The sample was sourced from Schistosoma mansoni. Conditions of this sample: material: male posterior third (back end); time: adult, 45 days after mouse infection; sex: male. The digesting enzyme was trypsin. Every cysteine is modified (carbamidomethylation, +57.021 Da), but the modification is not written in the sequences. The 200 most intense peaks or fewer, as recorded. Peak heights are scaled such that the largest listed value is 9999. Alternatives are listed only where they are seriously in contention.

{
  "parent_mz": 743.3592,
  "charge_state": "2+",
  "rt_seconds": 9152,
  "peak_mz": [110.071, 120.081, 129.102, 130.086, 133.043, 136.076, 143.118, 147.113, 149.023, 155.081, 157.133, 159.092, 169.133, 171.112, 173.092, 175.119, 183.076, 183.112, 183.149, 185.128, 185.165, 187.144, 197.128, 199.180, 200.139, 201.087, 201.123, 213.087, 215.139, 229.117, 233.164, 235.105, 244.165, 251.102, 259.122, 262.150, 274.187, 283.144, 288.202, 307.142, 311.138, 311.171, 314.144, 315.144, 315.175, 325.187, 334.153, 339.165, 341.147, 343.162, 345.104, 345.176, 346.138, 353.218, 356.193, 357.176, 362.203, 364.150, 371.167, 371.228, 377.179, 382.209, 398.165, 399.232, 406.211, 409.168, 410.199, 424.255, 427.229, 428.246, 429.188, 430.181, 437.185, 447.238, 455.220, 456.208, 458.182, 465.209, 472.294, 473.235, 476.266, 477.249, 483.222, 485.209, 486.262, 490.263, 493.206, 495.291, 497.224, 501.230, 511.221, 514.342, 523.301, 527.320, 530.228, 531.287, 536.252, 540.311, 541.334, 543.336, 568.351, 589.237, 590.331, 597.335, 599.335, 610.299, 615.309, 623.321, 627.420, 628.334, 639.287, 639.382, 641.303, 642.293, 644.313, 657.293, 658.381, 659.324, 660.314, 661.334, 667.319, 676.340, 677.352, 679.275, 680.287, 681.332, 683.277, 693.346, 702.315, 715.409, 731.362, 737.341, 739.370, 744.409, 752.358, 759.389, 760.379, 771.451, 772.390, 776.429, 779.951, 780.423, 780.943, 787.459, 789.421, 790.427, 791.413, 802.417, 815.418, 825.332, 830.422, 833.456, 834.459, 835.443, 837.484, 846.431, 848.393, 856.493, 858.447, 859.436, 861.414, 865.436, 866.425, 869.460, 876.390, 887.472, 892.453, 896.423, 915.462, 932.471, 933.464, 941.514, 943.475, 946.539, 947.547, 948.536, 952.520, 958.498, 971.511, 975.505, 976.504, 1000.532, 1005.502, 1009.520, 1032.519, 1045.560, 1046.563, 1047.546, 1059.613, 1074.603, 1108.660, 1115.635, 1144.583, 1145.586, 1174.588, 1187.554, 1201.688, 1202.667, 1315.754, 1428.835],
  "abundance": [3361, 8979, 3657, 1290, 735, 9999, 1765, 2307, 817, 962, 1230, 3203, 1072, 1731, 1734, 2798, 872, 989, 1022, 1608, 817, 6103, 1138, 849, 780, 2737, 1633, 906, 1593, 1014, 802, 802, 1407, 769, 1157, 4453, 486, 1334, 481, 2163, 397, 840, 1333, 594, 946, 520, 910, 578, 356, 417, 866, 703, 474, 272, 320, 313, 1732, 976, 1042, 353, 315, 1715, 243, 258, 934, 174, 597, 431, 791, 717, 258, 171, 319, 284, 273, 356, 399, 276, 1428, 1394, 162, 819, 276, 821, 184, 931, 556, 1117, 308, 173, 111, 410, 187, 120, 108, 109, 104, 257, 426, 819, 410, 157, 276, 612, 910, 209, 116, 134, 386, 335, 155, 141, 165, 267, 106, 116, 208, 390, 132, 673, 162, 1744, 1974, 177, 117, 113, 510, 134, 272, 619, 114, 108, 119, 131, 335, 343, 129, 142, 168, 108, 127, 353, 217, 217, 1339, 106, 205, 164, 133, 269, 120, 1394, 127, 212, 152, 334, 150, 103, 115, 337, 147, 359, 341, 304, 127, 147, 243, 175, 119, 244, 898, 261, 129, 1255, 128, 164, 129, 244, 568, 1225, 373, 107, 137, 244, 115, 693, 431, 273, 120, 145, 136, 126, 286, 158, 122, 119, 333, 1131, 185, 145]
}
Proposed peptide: EAYFWLWQNTK (prob. 0.99)
Mods: none; Precursor mass error: -3.4 ppm; Backbone bonds with an ion: 8 of 10; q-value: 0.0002; Protein match: dolichyl-diphosphooligosaccharide--protein glycotransferase (G4LZ93); Location: 550-560; Taxon: Schistosoma mansoni; Measured neutral mass: 1484.704 Da; Order taken from the database: E1-A2, N9-T10
Ions assigned:
* 136.076 = Imm-Y
* 120.081 = Imm-F
* 129.102 = y1-H2O+
* 159.092 = Imm-W
* 201.087 = b2+
* 147.113 = y1+
* 676.340 = y5+
* 173.092 = a2+
* 362.203 = y3+
* 473.235 = y4-NH3+
* 789.421 = y6+
* 130.086 = y1-NH3+
* 975.505 = y7+
* 364.150 = b3+
* 490.263 = y4+
* 183.076 = b2-H2O+
* 345.176 = y3-NH3+
* 493.206 = b4-H2O+
* 346.138 = b3-H2O+
* 976.504 = y7+ 13C
* 447.238 = internal FWL
* 483.222 = a4+
* 429.188 = internal WQN
* 610.299 = internal YFWL
* 511.221 = b4+
* 790.427 = y6+ 13C
Likely also present: LGANAILGVSLAVCK (2+), giving b2+ 171.112, y2+ 307.142, b4+ 356.193, y3+ 406.211, b5+ 427.229, y4+ 477.249, b6+ 540.311, y5+ 590.331, y7+ 776.429, y8+ 833.456, y9+ 946.539